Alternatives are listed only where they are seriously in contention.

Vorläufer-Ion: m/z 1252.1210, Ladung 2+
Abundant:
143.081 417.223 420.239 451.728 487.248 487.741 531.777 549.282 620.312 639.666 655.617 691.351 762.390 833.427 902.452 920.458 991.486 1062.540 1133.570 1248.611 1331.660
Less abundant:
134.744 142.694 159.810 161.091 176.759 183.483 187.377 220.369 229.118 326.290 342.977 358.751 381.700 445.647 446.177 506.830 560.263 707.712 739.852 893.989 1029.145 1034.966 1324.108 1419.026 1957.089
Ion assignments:
mz,ion
420.239,b_1
549.282,b_2
620.312,b_3
691.351,b_4
762.390,b_5
833.427,b_6
920.458,b_7
991.486,b_8
1062.540,b_9
1133.570,b_10
1248.611,b_11
902.452,b_7-H2O
1331.660,b_12-H2O
143.081,AA internal
229.118,LD internal
What it could be:
1. (+304.21)-DQ(+0.98)AAAASAAADTISTLDAFTSSL (confidence 99%)
PTMs: an iTRAQ 8-plex tag on the N-terminus and deamidation on Q2
Molecular formula: C99[13C]7H171N26[15N]O42
Calculated monoisotopic mass: 2502.2280 Da
Precursor error: -0.2 ppm
Intensity explained: 51%
Cleavages seen: 11 of 22
Species: Phaeodactylum tricornutum
Stretches of unproven order: T12-L23

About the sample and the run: Organism of origin: Phaeodactylum tricornutum. Sample conditions: material: cells. The peptides come from proteins digested with trypsin. Instrument | LTQ Orbitrap Velos.